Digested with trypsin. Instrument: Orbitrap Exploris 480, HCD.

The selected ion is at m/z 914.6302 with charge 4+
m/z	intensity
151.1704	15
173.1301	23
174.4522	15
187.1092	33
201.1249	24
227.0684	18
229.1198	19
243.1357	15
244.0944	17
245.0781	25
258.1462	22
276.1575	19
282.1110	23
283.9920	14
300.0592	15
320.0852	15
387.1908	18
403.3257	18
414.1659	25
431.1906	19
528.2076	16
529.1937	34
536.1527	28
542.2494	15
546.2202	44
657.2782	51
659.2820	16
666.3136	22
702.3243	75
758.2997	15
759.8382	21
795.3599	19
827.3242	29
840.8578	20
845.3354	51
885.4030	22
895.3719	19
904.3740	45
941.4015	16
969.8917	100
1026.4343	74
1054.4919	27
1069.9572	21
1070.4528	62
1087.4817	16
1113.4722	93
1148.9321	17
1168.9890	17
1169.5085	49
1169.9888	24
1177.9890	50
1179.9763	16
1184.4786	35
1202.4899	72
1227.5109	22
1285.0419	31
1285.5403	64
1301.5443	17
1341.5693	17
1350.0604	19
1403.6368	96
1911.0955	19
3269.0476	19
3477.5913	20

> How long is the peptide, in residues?
The peptide is 31 residues long.

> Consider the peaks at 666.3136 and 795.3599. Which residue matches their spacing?
Between the peaks lies a gap of 129.0463, matching glutamate (E), for which the residue mass is 129.0426.

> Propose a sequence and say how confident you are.
  QSSQDPDSLEDVESSLMEC[Carbamidomethyl]DPHDKMEFNEEK 99%

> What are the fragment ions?
173.13: int. SL-CO, 201.12: int. SL, 227.07: int. ED-H2O, 229.12: int. VE, 243.14: int. LE, 244.09: int. QD, 245.08: int. ED, 258.15: y2-H2O+, 276.16: y2+, 387.19: y3-H2O+, 414.17: b4-NH3+, 431.19: b4+, 528.21: b5-H2O+, 529.19: b5-NH3+, 536.15: int. MEC[Carbamidomethyl]D, 542.25: int. PDSLE, 546.22: b5+, 657.28: int. PDSLED, 666.31: y5+, 702.32: y11++, 758.30: b7+, 759.84: y12++, 795.36: y6+, 827.32: b8-H2O+, 845.34: b8+, 895.37: y14-H2O++, 904.37: y14++, 941.40: b9-NH3+, 969.89: y15++, 1026.43: y16++, 1054.49: y8+, 1069.96: y17++, 1113.47: y18++, 1168.99: y19-H2O++, 1169.51: y9+, 1177.99: y19++, 1184.48: b11-H2O+, 1202.49: b11+, 1227.51: y20++, 1285.04: y21++, 1285.54: y21++ isotope, 1301.54: b12+, 1403.64: y11+